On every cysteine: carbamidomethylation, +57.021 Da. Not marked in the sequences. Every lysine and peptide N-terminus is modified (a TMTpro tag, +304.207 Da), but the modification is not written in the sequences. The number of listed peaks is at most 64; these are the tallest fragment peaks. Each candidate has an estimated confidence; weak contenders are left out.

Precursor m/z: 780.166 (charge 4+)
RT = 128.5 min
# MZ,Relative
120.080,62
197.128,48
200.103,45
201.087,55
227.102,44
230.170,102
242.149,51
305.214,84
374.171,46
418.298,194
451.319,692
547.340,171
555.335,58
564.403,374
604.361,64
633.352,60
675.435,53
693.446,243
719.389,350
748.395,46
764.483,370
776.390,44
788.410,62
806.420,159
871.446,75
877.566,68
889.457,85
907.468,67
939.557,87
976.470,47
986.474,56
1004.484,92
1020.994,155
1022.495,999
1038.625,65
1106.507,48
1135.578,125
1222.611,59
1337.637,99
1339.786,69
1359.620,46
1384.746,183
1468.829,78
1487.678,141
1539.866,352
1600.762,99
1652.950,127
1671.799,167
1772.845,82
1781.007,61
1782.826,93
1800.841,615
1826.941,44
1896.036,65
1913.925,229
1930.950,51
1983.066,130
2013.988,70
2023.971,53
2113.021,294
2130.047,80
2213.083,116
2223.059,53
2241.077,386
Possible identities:
* LEGDSTDLSDQIAELQAQIAELK with a sodium ion in place of a proton (+21.982 Da); the site is not settled [0.90]
From protein: Myosin-9 (Myh9, Q8VDD5)
Location: 1053-1075
Protein's organism: Mus musculus
Peak labels:
y1 451.319
y2 564.403
y3 693.446
y4 764.483
y5 877.566
y10 1468.829
y11 1539.866
y12 1652.950
y13 1781.007
y14 1896.036
y15 1983.066
b1 418.298
b2 547.340
b3 604.361
b4 719.389
b5 806.420
b6 907.468
b7 1022.495
b8 1135.578
b9 1222.611
b10 1337.637
b14 1800.841
b15 1913.925
b17 2113.021
b18 2241.077
y3-H2O 675.435
b5-H2O 788.410
b6-H2O 889.457
b7-H2O 1004.484
b14-H2O 1782.826
b16-H2O 2023.971
b18-H2O 2223.059
a14 1772.845
a18 2213.083
int(QA) 200.103
int(AE) 201.087
int(QI) 242.149
whole tag 305.214

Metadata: organism=Mus musculus. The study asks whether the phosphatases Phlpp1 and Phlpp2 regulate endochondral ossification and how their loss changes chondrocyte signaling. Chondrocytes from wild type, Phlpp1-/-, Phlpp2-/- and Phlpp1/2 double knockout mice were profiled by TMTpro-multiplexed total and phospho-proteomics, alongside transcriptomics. The sample: material: chondrocytes; extract: total protein (unenriched); fraction: 01. Proteins were digested with trypsin. Measured on Orbitrap Fusion Lumos.